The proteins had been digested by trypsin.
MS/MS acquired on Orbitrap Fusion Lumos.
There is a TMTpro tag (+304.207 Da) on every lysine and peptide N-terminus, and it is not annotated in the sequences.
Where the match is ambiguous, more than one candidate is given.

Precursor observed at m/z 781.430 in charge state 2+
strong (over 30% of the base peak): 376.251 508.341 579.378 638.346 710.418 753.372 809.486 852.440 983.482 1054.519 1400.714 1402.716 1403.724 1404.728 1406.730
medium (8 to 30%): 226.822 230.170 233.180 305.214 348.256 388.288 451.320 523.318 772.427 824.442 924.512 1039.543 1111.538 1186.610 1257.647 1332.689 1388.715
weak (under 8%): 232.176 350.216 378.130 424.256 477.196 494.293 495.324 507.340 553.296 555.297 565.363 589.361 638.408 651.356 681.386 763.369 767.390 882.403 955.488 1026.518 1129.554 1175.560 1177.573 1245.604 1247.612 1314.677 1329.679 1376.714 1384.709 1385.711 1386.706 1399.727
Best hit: AFDDVMAGK
Estimated probability: 0.99
Matched intensity: 61% | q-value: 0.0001 | Neutral mass: 1560.845 Da
Peaks accounted for: 305.214 is cleaved tag; 348.256 is a1; 376.251 is b1; 378.130 is internal-FDD; 451.320 is y1; 477.196 is internal-FDDV; 495.324 is a2; 508.341 is y2; 523.318 is b2; 579.378 is y3; 638.346 is b3; 710.418 is y4; 753.372 is b4; 772.427 is precursor-18^2; 809.486 is y5; 824.442 is a5; 852.440 is b5; 924.512 is y6; 955.488 is a6; 983.482 is b6; 1026.518 is a7; 1039.543 is y7; 1054.519 is b7; 1111.538 is b8; 1186.610 is y8